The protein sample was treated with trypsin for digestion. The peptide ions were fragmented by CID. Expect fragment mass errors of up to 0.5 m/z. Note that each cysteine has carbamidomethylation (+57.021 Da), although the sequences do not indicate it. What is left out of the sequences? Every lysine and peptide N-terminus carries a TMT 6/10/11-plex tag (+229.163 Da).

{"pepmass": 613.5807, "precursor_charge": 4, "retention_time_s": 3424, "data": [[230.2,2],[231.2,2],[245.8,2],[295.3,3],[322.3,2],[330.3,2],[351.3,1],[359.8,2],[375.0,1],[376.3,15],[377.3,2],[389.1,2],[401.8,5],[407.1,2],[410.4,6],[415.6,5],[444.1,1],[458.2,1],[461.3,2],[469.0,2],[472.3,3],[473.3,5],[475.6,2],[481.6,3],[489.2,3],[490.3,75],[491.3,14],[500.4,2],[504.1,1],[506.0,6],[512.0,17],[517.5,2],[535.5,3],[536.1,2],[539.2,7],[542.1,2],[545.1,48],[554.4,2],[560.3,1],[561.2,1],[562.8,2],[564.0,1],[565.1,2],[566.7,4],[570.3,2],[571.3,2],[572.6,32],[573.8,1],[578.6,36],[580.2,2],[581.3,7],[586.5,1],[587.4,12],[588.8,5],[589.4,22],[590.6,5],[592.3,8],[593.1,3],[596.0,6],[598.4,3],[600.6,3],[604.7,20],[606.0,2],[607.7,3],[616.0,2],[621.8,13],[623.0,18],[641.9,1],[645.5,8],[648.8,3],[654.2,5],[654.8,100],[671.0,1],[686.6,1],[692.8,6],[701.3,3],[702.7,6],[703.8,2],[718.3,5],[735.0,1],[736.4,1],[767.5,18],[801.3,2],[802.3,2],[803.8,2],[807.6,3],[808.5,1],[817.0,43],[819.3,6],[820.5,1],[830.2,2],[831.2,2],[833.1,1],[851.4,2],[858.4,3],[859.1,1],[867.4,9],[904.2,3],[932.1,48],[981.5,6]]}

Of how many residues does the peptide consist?
It contains 15 residues.

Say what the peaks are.
490.3 is y2, 932.1 is b12^2+, 817.0 is b10^2+, 589.4 is y3, 604.7 is y8^2+, 767.5 is b9^2+, 623.0 is b7^2+, 376.3 is y1, 491.3 is y2 isotope, 718.3 is y4, 590.6 is y3 isotope, 377.3 is y1 isotope

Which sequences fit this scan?
VENEEGKCEVTEVNK
Assignment confidence: secure

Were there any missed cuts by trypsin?
missed=1; after K7.